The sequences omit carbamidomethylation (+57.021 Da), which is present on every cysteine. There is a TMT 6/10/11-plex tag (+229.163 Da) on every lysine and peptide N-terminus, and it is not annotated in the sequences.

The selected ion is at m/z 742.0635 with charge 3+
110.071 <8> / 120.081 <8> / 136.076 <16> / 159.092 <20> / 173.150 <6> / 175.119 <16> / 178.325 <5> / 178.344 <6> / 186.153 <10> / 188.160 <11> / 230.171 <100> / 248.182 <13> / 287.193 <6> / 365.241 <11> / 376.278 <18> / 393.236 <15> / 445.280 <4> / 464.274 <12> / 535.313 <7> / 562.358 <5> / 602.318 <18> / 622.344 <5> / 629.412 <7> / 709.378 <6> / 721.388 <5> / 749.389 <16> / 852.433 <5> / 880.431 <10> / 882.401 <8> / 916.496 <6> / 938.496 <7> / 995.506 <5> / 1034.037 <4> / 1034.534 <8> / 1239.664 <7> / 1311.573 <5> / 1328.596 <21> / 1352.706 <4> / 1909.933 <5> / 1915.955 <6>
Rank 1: YAASSYLSLTPEQWK + a sodium ion in place of a proton (+21.982 Da) (site open)
Confidence in the match: very likely
Observed mass: 2223.169 Da
Peaks accounted for:
136.076: imm(Y)
159.092: imm(W)
230.171: whole tag
365.241: a1
376.278: y1
393.236: b1
464.274: b2
535.313: b3
562.358: y2
622.344: b4
709.378: b5
938.496: y5
1239.664: y8

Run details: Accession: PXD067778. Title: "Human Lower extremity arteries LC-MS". The sample was sourced from Homo sapiens. The proteins were cleaved with trypsin. How were the spectra acquired? On TripleTOF 5600, using HCD.